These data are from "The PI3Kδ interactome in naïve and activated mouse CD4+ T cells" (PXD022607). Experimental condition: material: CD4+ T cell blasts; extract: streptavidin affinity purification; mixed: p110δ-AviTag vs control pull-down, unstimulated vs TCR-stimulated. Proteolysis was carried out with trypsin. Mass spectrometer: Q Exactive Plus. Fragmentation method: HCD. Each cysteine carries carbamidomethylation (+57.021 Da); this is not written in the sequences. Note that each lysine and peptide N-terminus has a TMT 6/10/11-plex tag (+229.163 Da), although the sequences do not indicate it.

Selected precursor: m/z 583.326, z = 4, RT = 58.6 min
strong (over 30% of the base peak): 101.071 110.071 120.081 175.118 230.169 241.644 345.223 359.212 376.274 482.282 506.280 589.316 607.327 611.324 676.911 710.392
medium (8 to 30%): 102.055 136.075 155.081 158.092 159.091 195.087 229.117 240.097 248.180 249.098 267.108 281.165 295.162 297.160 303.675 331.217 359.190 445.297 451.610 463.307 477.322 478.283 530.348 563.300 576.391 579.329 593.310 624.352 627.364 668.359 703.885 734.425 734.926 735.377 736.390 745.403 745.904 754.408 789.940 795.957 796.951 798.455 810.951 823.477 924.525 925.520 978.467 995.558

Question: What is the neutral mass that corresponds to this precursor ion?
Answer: 2329.275 Da [(m/z − 1.00728) × 4].

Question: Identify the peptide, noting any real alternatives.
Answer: EFTQQN[Deamidated]KATLVEHGIR
Confidence: secure, 98%

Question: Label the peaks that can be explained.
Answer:
230.169: whole tag
482.282: y(4)
506.280: b(2)
110.071: imm H
611.324: y(5)
607.327: b(3)
359.212: b(1)
175.118: y(1)
345.223: y(3)
710.392: y(6)
241.644: y(4)++
101.071: imm Q
589.316: b(3)-H2O
120.081: imm F
676.911: y(10)++
734.926: y(11)++ isotope
734.425: y(11)++
823.477: y(7)
798.455: y(12)++
754.408: b(9)++
745.904: b(9)-H2O++ isotope
789.940: y(12)-NH3++
478.283: a(2)
579.329: a(3)
703.885: b(8)++
102.055: imm E
978.467: b(6)
745.403: b(9)-H2O++
297.160: y(5)-H2O++
331.217: a(1)
195.087: internal-HG
158.092: y(1)-NH3
925.520: y(8) isotope
924.525: y(8)
593.310: y(5)-H2O
249.098: internal-EH-H2O
810.951: b(10)++
451.610: y(10)+++
530.348: internal-KAT
995.558: y(9)
229.117: internal-VE
267.108: internal-EH

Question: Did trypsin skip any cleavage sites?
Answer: 1 left uncut: after K7.

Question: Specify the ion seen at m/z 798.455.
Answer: The peak at m/z 798.455 is the ion y(12)++, which here means the last 12 residues (QNKATLVEHGIR), charge 2+.

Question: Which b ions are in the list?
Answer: b1, b2, b3, b6, b8, b9 and b10.

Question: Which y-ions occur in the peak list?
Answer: y1, y3, y4, y5, y6, y7, y8, y9, y10, y11 and y12.